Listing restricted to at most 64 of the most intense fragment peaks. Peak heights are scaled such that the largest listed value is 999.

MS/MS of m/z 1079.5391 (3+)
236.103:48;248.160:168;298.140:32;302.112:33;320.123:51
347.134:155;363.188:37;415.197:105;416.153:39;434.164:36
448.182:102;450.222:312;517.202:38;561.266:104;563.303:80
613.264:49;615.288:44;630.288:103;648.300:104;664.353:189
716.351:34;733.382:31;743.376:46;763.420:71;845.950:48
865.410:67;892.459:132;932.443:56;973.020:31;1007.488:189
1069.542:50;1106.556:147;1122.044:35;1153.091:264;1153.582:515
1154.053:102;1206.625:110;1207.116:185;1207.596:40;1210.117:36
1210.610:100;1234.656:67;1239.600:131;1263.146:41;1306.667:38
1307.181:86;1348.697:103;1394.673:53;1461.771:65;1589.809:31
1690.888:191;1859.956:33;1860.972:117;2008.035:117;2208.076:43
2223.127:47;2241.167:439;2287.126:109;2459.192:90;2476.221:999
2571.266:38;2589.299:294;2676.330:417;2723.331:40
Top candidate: LTW[Dioxidation]QSIGNPAEM[Oxidation]GITQLNKVDEVTISDTK [85%]; something unlisted [15%]
Modifications: dioxidation on W3 and oxidation on M12
Monoisotopic mass: 3235.5918 Da
Share of listed intensity explained: 76%
Backbone bonds with an ion: 22 of 28
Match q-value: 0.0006
From protein: Uncharacterized protein (SMACR_05542, A0A8S9A1P9)
Location: 120-148
Taxon: Sordaria macrospora
Neutral mass: 3235.595 Da
Fragment annotation: 248.160 y2 | 298.140 PAE internal | 302.112 TW[Dioxidation]-H2O internal | 320.123 TW[Dioxidation] internal | 347.134 W[Dioxidation]Q internal | 363.188 y3 | 415.197 b3-H2O | 434.164 W[Dioxidation]QS internal | 448.182 TW[Dioxidation]Q internal | 450.222 y4 | 561.266 b4 | 563.303 y5 | 630.288 b5-H2O | 648.300 b5 | 664.353 y6 | 743.376 b6-H2O | 763.420 y7 | 845.950 y15^2 | 892.459 y8 | 932.443 b8 | 1007.488 y9 | 1106.556 y10 | 1153.091 y21^2 | 1210.117 y22^2 | 1210.610 y22^2 isotope | 1234.656 y11 | 1348.697 y12 | 1461.771 y13 | 1589.809 y14 | 1690.888 y15 | 1860.972 y17 | 2008.035 y18 | 2208.076 y20 | 2241.167 y21-CH4SO | 2287.126 y21-H2O | 2459.192 y23-NH3 | 2476.221 y23 | 2571.266 y24-H2O | 2589.299 y24 | 2676.330 y25

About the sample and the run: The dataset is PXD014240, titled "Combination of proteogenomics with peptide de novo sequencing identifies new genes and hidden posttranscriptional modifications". Sample from Sordaria macrospora. Experimental condition: strain: R19027 (wild type); genotype: wild type; genome: PRJNA391581; material: mycelium; time: 7 days; medium: BMM liquid medium; method: trypsin digestion, pH 8. The sample was digested using trypsin.